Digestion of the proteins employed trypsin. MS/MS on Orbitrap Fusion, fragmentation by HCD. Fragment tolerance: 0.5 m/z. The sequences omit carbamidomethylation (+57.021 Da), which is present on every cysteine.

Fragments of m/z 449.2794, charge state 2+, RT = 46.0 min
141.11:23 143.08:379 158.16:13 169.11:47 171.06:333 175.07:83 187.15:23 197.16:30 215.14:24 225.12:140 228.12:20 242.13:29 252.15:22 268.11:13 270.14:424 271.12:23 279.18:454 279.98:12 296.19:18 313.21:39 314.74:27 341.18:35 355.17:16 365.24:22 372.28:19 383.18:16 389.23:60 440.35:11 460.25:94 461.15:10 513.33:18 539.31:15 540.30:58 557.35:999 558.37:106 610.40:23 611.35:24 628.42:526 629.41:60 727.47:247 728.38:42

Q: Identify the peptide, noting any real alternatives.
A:
1. GLVAPATLR (high)

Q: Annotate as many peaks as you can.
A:
- y_5, 557.35
- y_6, 628.42
- y_5++, 279.18
- b_3, 270.14
- a_2, 143.08
- b_2, 171.06
- y_7, 727.47
- y_5 M+1, 558.37
- y_4, 460.25
- y_1, 175.07
- y_3, 389.23
- y_6 M+1, 629.41
- y_5-NH3, 540.30
- y_7 M+1, 728.38
- a_4, 313.21
- b_4, 341.18
- a_3, 242.13
- y_6++, 314.74
- y_6-NH3, 611.35
- b_3-H2O, 252.15
- y_5-H2O, 539.31
- y_4 M+1, 461.15